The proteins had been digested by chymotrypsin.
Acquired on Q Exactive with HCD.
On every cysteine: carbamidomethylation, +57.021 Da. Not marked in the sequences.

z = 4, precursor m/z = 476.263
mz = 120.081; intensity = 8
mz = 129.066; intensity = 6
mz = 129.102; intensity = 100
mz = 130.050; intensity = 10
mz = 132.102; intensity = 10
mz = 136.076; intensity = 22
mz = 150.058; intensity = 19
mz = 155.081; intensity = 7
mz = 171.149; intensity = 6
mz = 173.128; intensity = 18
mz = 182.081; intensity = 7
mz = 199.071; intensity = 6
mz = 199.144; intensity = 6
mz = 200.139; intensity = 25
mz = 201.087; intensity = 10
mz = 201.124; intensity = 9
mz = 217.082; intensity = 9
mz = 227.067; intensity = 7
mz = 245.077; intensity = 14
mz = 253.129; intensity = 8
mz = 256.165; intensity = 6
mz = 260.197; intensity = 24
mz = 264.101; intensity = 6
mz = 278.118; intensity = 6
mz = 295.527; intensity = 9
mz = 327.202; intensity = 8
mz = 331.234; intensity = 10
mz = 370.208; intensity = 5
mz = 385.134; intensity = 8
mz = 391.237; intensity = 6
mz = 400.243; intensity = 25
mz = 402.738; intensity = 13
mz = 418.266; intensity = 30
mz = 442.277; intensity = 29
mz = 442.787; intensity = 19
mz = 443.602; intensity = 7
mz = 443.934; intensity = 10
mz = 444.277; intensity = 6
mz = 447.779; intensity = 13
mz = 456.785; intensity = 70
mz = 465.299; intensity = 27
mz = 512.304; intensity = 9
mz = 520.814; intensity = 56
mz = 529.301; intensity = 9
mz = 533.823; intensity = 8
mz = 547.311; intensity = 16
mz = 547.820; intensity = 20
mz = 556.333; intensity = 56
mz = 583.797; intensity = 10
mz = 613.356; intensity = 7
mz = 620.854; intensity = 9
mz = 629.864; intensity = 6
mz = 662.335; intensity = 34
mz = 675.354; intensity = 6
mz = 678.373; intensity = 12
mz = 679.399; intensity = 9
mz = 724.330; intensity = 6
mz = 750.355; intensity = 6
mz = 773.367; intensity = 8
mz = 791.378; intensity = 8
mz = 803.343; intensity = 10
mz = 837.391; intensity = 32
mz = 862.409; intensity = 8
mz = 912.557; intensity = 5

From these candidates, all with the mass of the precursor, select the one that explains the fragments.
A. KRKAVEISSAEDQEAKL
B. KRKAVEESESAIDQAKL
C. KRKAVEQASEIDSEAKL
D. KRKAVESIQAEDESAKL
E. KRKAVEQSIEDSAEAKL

KRKAVESIQAEDESAKL (D).

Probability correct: 99%
What each peak is: 132.102 (y1); 199.071 (int ES-H2O); 200.139 (int KA); 201.087 (int AE); 201.124 (y4-NH3^2+); 217.082 (int ES); 227.067 (int ED-H2O); 245.077 (int ED); 260.197 (y2); 331.234 (y3); 391.237 (b7-H2O^2+); 400.243 (b7^2+); 418.266 (y4); 447.779 (b8-H2O^2+); 456.785 (b8^2+); 512.304 (b9-NH3^2+); 520.814 (b9^2+); 529.301 (y5-H2O); 547.311 (y5); 547.820 (b10-NH3^2+); 556.333 (b10^2+); 620.854 (b11^2+); 662.335 (y6); 678.373 (b12^2+); 773.367 (y7-H2O); 791.378 (y7); 862.409 (y8); 912.557 (b8)